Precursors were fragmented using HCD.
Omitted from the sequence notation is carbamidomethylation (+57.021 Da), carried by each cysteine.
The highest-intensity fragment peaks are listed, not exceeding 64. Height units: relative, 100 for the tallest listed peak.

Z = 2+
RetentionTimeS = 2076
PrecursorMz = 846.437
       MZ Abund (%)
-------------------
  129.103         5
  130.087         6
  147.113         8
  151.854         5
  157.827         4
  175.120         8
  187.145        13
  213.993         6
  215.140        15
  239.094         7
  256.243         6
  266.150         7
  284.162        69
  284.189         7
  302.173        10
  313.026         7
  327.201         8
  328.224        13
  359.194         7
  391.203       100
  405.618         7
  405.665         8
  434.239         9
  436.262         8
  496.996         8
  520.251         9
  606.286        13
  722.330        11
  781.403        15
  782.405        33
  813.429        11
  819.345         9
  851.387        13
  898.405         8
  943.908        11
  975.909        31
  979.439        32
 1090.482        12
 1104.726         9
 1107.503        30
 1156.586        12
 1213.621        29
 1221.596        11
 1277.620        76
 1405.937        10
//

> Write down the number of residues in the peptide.
It has 15 residues.

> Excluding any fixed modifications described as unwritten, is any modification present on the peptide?
Yes. Modification list: oxidation on M14.

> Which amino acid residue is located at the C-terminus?
K (lysine).

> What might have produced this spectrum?
ISTLGLQQETTEPM(+15.99)K (confidence 99%)

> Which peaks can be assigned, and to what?
y1-H2O+ = 129.103 | y1-NH3+ = 130.087 | y1+ = 147.113 | internal TL-CO = 187.145 | internal TL = 215.140 | b3-H2O+ = 284.162 | b3+ = 302.173 | internal STLG = 359.194 | y3+ = 391.203 | y4+ = 520.251 | y7+ = 851.387 | y8+ = 979.439 | y9-NH3+ = 1090.482 | y9+ = 1107.503 | y10-CH4SO+ = 1156.586 | y11+ = 1277.620

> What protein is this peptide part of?
Palmitoyltransferase ZDHHC11 (ZDHHC11, Q9H8X9), residues 390 to 404.

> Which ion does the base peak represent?
That's y3+ at m/z 391.203, in other words the last 3 residues (PMK), charge 1+.